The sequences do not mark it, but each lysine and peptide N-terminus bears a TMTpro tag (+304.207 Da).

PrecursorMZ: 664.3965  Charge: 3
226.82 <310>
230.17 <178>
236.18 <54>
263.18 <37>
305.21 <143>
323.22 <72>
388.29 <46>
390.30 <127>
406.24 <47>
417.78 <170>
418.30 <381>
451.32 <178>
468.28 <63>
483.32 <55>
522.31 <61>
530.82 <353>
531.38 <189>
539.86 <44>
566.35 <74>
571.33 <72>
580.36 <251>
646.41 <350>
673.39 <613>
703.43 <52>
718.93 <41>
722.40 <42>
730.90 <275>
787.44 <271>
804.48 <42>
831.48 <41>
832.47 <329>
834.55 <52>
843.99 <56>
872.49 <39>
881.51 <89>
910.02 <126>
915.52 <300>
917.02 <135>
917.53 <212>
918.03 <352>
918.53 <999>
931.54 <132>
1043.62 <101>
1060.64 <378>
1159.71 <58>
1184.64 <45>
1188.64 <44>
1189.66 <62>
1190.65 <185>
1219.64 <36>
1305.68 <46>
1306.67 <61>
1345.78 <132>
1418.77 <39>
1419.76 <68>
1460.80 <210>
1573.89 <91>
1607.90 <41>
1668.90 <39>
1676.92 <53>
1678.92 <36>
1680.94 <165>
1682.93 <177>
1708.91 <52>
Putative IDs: {"IIN(+0.98)GEVPEGLKGR": 0.99}
Mods: deamidation on N3; Formula: C76[13C]14H153N19[15N]4O26; Calculated mass: 1990.1708 Da; Error: -1.6 ppm; Intensity explained: 50%; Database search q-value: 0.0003; Order not fixed by the main ion series: P7-E8, G9-R13
Fragment matches:
226.82 <310> ?
230.17 <178> ?
236.18 <54> ?
263.18 <37> ?
305.21 <143> cleaved tag
323.22 <72> ?
388.29 <46> ?
390.30 <127> a1
406.24 <47> ?
417.78 <170> y5²⁺
418.30 <381> b1
451.32 <178> ?
468.28 <63> ?
483.32 <55> ?
522.31 <61> y7-NH3²⁺
530.82 <353> y7²⁺
531.38 <189> b2
539.86 <44> ?
566.35 <74> ?
571.33 <72> ?
580.36 <251> y8²⁺
646.41 <350> b3
673.39 <613> y10²⁺
703.43 <52> b4
718.93 <41> ?
722.40 <42> y11-NH3²⁺
730.90 <275> y11²⁺
787.44 <271> y12²⁺
804.48 <42> a5
831.48 <41> ?
832.47 <329> b5
834.55 <52> y5
843.99 <56> ?
872.49 <39> ?
881.51 <89> ?
910.02 <126> ?
915.52 <300> ?
917.02 <135> ?
917.53 <212> ?
918.03 <352> ?
918.53 <999> ?
931.54 <132> b6
1043.62 <101> y7-NH3
1060.64 <378> y7
1159.71 <58> y8
1184.64 <45> ?
1188.64 <44> ?
1189.66 <62> ?
1190.65 <185> ?
1219.64 <36> ?
1305.68 <46> ?
1306.67 <61> ?
1345.78 <132> y10
1418.77 <39> ?
1419.76 <68> ?
1460.80 <210> y11
1573.89 <91> y12
1607.90 <41> ?
1668.90 <39> ?
1676.92 <53> ?
1678.92 <36> ?
1680.94 <165> ?
1682.93 <177> ?
1708.91 <52> ?

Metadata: The proteins underwent trypsin digestion. Acquired on Orbitrap Fusion Lumos.